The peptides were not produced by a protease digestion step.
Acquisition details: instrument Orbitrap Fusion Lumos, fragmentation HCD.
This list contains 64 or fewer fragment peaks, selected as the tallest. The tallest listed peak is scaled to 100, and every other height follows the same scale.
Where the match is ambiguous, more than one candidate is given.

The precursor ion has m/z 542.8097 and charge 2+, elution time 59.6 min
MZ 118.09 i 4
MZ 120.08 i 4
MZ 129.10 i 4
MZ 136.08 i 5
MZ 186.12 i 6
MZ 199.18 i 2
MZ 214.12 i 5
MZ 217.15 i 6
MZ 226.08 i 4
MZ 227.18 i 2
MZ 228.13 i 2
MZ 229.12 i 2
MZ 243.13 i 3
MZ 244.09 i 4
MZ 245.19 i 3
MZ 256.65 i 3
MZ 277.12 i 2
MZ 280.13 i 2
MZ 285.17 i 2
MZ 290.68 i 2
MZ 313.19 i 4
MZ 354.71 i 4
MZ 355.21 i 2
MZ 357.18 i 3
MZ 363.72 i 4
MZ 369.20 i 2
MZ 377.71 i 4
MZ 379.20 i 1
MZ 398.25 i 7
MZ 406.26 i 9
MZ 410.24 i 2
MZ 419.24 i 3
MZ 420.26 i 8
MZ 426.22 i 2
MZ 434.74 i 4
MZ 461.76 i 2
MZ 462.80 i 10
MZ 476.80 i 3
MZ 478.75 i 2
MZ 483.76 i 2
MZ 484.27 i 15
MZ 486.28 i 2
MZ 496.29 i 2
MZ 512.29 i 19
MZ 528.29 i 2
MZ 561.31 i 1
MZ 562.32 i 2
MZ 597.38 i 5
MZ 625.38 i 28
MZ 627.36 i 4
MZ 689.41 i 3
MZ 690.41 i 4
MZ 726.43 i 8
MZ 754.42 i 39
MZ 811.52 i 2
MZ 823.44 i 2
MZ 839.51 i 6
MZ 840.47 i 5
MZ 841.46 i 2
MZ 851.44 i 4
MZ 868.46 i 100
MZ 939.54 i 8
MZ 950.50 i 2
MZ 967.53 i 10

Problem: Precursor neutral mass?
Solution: The m/z less the proton mass (1.00728), all multiplied by 2, is 1083.605 Da.

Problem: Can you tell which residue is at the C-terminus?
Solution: Valine [V].

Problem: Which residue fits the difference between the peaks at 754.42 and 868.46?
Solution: With a residue mass of 114.04, asparagine (N) matches the gap of 114.04.

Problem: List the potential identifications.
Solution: RQLNLENVV (firm, 99%)

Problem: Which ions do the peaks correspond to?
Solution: 118.09 y1, 186.12 int(NV-CO), 214.12 int(NV), 217.15 y2, 226.08 int(EN-H2O), 228.13 int(LN), 243.13 int(LE), 244.09 int(EN), 256.65 b4^2+, 285.17 b2, 313.19 b5^2+, 357.18 int(NLE), 369.20 b6-NH3^2+, 377.71 b6^2+, 398.25 b3, 426.22 b7-NH3^2+, 434.74 b7^2+, 484.27 b8^2+, 512.29 b4, 597.38 a5, 625.38 b5, 726.43 a6, 754.42 b6, 840.47 a7, 851.44 b7-NH3, 868.46 b7, 939.54 a8, 950.50 b8-NH3, 967.53 b8

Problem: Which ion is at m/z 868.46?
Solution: m/z 868.46 is assigned as b7, that is, the first 7 residues (RQLNLEN), charge 1+.

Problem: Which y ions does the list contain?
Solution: y1 and y2.